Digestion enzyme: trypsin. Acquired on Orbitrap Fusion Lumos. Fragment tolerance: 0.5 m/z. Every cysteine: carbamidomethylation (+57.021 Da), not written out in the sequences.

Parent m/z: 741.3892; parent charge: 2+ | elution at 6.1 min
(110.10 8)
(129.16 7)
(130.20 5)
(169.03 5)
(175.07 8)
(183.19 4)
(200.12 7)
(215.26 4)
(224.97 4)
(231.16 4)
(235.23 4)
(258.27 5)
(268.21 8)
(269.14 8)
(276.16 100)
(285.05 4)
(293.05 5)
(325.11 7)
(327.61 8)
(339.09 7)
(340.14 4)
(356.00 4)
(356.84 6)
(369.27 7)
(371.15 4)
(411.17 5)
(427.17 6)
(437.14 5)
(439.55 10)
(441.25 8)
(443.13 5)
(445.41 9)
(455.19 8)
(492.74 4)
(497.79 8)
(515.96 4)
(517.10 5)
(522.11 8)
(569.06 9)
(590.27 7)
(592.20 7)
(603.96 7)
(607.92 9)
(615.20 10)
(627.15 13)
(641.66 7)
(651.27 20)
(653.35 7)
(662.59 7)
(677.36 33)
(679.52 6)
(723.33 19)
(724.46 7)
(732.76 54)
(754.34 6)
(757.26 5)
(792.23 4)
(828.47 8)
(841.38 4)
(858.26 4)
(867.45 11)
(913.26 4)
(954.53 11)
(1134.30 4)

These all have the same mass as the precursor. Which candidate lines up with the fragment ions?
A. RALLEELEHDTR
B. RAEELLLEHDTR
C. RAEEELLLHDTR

C fits best.

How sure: very high
Peak identities: 276.16 y2 | 732.76 precursor-H2O(2+) | 867.45 y7 | 954.53 b8 | 615.20 b5 | 110.10 imm. H | 175.07 y1 | 129.16 a1 | 339.09 b3-H2O | 200.12 a2 | 754.34 y6 | 841.38 b7